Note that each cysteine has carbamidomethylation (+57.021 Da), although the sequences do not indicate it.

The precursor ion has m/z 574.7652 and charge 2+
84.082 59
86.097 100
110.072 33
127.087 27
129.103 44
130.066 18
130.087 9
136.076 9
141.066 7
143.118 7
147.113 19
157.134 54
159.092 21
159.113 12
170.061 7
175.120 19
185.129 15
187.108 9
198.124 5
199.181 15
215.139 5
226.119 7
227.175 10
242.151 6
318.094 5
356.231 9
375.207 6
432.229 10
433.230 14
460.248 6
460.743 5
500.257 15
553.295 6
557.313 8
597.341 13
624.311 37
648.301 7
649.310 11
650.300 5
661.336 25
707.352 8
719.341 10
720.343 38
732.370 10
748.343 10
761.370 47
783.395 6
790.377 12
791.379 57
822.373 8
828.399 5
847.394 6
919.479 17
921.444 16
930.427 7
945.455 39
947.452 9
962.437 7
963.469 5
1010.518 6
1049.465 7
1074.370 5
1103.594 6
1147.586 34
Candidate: VSDDAPLM[+15.9949]ER
Certainty: confident, 99%
Other possibilities: n/a
Modifications: oxidation on M8
Formula: C46H77N13O19S
Calculated monoisotopic mass: 1147.5179 Da
Explained intensity: 19%
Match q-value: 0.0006
Protein: Fe/S biogenesis protein NfuA (nfuA, A0AB37VNR7)
Residues: 101-110
Organism: Enterobacter cloacae
Neutral mass: 1147.516 Da
Order not fixed by the main ion series: P6-E9
Peak assignments:
| m/z | ion |
|---|---|
| 175.120 | y1 |
| 661.336 | y5 |
| 732.370 | y6 |
| 847.394 | y7 |
| 962.437 | y8 |
| 1049.465 | y9 |
| 187.108 | b2 |
| 597.341 | y5-64 |
| 159.113 | a2 |
| 86.097 | immonium L/I |

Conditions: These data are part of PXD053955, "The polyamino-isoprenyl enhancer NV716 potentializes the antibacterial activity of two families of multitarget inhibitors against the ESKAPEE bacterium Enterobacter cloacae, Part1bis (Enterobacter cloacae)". Sample species: Enterobacter cloacae. The sample: strain: ATCC 23355; material: cell lysate; extract: streptavidin enrichment of click-labelled proteins. Cleavage enzyme: trypsin. The instrument used was Q Exactive Plus. Fragments with a clear isotope pattern were recalculated as singly charged ions.